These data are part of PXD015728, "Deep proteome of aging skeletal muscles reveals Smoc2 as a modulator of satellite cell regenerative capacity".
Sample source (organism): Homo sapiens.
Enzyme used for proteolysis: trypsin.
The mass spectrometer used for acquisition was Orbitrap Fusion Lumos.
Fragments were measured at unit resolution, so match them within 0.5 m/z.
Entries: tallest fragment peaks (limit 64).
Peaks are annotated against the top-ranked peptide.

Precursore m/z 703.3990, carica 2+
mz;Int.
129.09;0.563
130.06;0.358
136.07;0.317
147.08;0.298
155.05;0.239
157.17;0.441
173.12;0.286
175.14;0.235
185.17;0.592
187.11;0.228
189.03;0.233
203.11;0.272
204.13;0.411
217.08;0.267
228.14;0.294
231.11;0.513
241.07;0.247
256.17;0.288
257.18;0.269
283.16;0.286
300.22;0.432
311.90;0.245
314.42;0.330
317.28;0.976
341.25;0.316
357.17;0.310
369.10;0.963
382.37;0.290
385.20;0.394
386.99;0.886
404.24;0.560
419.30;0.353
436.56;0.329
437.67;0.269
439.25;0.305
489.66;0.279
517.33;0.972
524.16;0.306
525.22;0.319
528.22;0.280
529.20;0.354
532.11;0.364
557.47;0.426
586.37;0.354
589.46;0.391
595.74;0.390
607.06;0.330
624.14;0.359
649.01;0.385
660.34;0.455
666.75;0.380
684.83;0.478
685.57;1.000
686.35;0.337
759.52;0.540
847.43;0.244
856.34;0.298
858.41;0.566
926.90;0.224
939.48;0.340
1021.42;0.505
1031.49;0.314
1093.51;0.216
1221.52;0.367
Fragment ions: 147.08 y1 | 317.28 y3 | 404.24 y4 | 532.11 y5 | 660.34 y6 | 858.41 y8 | 529.20 y10++ | 586.37 y11++ | 649.01 b6 | 129.09 y1-H2O | 217.08 b2-H2O | 856.34 b8-H2O
Call: HPNQATPKKSGLK
Confidence: 0.99
Monoisotopic mass: 1404.7837 Da; Precursor mass error: -0.2 ppm; Share of listed intensity explained: 21%; Backbone bonds with an ion: 9 of 12; Observed mass: 1404.783 Da; Order taken from the database: H1-P2, Q4-A5, G11-L12